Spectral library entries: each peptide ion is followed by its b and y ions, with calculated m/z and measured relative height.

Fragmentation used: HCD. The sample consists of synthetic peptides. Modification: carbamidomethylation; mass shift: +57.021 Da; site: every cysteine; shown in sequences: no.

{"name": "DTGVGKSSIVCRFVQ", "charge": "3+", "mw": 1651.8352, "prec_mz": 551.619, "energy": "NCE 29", "peak_mz": [147.0764, 217.0819, 246.1448, 274.1034, 404.7104, 549.3143, 630.8219, 640.8427, 690.3768, 704.3561, 709.3450, 718.8876, 732.3522, 753.8903, 769.4114, 808.4134, 845.4363, 1008.5295, 1095.5615], "rel_int": [100, 21, 4, 5, 5, 7, 6, 19, 9, 13, 31, 51, 11, 14, 3, 20, 10, 3, 4], "annotation": ["y1", "b2", "y2", "b3", "y6(2+)", "y4", "b12(2+)", "y11(2+)", "y12(2+)", "b13(2+)", "y5", "y13(2+)", "b8", "b14(2+)", "y14(2+)", "y6", "b9", "y8", "y9"]}

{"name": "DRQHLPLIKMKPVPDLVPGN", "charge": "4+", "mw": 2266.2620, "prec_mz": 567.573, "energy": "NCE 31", "peak_mz": [133.0608, 190.0822, 269.1300, 272.1353, 287.1350, 325.6721, 374.1985, 386.2034, 400.1939, 430.7405, 487.2825, 519.6413, 537.2528, 551.3300, 551.9922, 590.3345, 623.3657, 628.0292, 650.3369, 661.0521, 680.8977, 712.4101, 729.4241, 778.9583, 827.4847, 860.4737, 884.9982, 934.5450, 941.5402, 973.5578, 991.0744, 1101.6527], "rel_int": [24, 9, 36, 1, 100, 19, 7, 1, 1, 17, 8, 1, 25, 5, 1, 15, 8, 48, 44, 28, 4, 1, 1, 14, 1, 2, 7, 2, 25, 5, 7, 1], "annotation": ["y1", "y2", "b4(2+)", "b2", "y3", "b5(2+)", "b6(2+)", "y4", "b3", "b7(2+)", "b8(2+)", "b13(3+)", "b4", "b9(2+)", "b14(3+)", "b15(3+)", "y17(3+)", "b16(3+)", "b5", "b17(3+)", "b11(2+)", "b19(3+)", "b12(2+)", "b13(2+)", "b14(2+)", "b7", "b15(2+)", "y17(2+)", "b16(2+)", "b8", "b17(2+)", "b9"]}

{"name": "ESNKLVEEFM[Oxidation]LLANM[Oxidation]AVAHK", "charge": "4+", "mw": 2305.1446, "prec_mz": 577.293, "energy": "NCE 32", "peak_mz": [147.1128, 217.0819, 227.6423, 284.1717, 336.6785, 355.2088, 393.7000, 410.8826, 429.2185, 454.2773, 459.2198, 459.9054, 485.7606, 525.3143, 538.7666, 542.3026, 572.3038, 612.2843, 615.8203, 671.3723, 672.3497, 689.3545, 753.8758, 760.8869, 786.3927, 800.4149, 818.3971, 857.4298, 929.4575, 970.5139, 1076.5259, 1083.5979], "rel_int": [35, 8, 2, 37, 7, 74, 29, 10, 57, 42, 12, 15, 67, 58, 8, 72, 29, 15, 47, 25, 27, 32, 11, 7, 59, 21, 10, 100, 25, 37, 7, 16], "annotation": ["y1", "b2", "y4(2+)", "y2", "y6(2+)", "y3", "y7(2+)", "y11(3+)", "y8(2+)", "y4", "b4", "y12(3+)", "y9(2+)", "y5", "b9(2+)", "y10(2+)", "b5", "b10(2+)", "y11(2+)", "b6", "y6", "y12(2+)", "y13(2+)", "b13(2+)", "y7", "b7", "y14(2+)", "y8", "b8", "y9", "b9", "y10"]}

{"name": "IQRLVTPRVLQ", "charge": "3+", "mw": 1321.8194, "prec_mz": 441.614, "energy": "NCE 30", "peak_mz": [147.0764, 199.6292, 242.1499, 256.1712, 260.1605, 305.7054, 306.6950, 356.2292, 357.2189, 398.2510, 482.8062, 511.3351, 515.3300, 532.3404, 541.3456, 588.8824, 605.3749, 610.4035, 612.3828, 711.4512, 713.4304, 812.4988, 925.5829], "rel_int": [22, 4, 2, 10, 3, 7, 10, 4, 2, 13, 24, 21, 4, 28, 18, 41, 89, 27, 100, 5, 25, 2, 1], "annotation": ["y1", "b3(2+)", "b2", "b4(2+)", "y2", "b5(2+)", "y5(2+)", "b6(2+)", "y6(2+)", "b3", "b8(2+)", "b4", "y4", "b9(2+)", "y9(2+)", "b10(2+)", "y10(2+)", "b5", "y5", "b6", "y6", "y7", "y8"]}

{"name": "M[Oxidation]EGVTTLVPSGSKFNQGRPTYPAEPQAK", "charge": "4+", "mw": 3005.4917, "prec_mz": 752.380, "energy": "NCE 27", "peak_mz": [147.1128, 218.1499, 277.0853, 334.1067, 433.1751, 443.2613, 534.2228, 611.3198, 635.2705, 643.3409, 659.3376, 688.3483, 720.6993, 725.8660, 740.3937, 753.7220, 778.8944, 791.4167, 812.4056, 825.0993, 847.4230, 852.4286, 858.7819, 891.8047, 910.8118, 916.4761, 953.8260, 988.5029, 1032.0189, 1080.5453, 1101.5575], "rel_int": [5, 4, 34, 22, 17, 21, 4, 2, 3, 4, 4, 4, 100, 2, 6, 27, 4, 9, 2, 15, 3, 8, 31, 4, 20, 4, 2, 5, 7, 78, 4], "annotation": ["y1", "y2", "b2", "b3", "b4", "y4", "b5", "y16(3+)", "b6", "y6", "y18(3+)", "y19(3+)", "y20(3+)", "b14(2+)", "y7", "y21(3+)", "y14(2+)", "y22(3+)", "b23(3+)", "y23(3+)", "b8", "y15(2+)", "y24(3+)", "y25(3+)", "y26(3+)", "y16(2+)", "y27(3+)", "y18(2+)", "y19(2+)", "y20(2+)", "y10"]}